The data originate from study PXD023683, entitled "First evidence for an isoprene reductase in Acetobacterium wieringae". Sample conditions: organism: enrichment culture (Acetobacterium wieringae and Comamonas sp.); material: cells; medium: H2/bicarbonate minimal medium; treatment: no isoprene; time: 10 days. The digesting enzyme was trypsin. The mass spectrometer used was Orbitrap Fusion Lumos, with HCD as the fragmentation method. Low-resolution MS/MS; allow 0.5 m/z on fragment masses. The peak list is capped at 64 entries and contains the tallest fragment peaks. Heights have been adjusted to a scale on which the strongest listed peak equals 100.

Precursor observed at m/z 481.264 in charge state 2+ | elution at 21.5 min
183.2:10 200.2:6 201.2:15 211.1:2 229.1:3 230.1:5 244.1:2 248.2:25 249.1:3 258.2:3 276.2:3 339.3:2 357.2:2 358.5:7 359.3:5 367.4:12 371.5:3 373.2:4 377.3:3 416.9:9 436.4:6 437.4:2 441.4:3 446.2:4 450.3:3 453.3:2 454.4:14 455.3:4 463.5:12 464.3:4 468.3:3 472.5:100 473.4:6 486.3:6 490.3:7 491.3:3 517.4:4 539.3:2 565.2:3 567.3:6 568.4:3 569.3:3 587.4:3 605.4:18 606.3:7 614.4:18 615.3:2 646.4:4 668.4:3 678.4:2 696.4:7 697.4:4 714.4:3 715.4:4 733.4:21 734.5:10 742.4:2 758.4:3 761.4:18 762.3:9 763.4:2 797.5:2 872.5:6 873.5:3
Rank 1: EVKDLETK [high, 99%]
Elemental formula: C41H72N10O16; Calculated monoisotopic mass: 960.5128 Da; Bonds covered: 6 of 7; Residues whose order the peaks leave open: T7-K8
What each peak is:
472.5: p-H2O^2
248.2: y2
733.4: y6
605.4: y5
201.2: a2
454.4: b4-H2O
367.4: y6^2
734.5: y6 isotope
416.9: y7^2
490.3: y4
696.4: b6-H2O
606.3: y5 isotope
567.3: b5-H2O
230.1: y2-H2O
715.4: y6-H2O
587.4: y5-H2O
229.1: b2
714.4: b6
377.3: y3
491.3: y4 isotope
797.5: b7-H2O
357.2: b3
211.1: b2-H2O